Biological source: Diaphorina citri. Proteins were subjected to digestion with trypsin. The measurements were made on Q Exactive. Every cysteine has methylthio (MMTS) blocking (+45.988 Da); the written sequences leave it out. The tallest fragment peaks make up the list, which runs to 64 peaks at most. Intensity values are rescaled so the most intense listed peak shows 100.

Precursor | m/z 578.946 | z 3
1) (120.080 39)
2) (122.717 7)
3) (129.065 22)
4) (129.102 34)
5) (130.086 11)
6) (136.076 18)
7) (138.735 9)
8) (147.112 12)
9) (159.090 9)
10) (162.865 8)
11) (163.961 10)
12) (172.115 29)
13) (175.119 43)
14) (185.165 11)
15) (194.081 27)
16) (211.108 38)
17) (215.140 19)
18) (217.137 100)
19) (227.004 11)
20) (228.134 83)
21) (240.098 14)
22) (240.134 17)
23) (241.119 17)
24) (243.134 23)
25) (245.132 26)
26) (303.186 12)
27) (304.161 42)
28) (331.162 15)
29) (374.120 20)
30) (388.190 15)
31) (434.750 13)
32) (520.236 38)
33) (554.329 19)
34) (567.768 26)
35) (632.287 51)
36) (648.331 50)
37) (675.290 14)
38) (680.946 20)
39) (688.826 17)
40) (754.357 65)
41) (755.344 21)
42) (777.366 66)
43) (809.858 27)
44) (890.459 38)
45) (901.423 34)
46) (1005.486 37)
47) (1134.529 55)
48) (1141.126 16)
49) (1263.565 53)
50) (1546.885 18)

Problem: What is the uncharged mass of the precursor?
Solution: Mass (neutral) 1733.816 Da, computed as (m/z − 1.00728) × 3.

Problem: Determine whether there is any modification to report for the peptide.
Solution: No modification to report.

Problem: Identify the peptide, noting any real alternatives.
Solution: VQMIEEDLEKSEER, very high

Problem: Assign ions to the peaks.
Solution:
217.137: int(MI-CO)
228.134: b2
777.366: y6
754.357: y12^2
1134.529: y9
1263.565: y10
632.287: y10^2
648.331: y5
175.119: y1
304.161: y2
890.459: y7
211.108: b2-NH3
520.236: y4
1005.486: y8
809.858: y13-NH3^2
567.768: y9^2
245.132: int(MI)
243.134: int(IE)
374.120: int(EED)
215.140: int(IE-CO)
688.826: y11^2

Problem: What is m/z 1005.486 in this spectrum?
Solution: The peak at m/z 1005.486 is the ion y8, which here means the last 8 residues (DLEKSEER), charge 1+.

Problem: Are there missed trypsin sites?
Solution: Uncut after K10; total 1.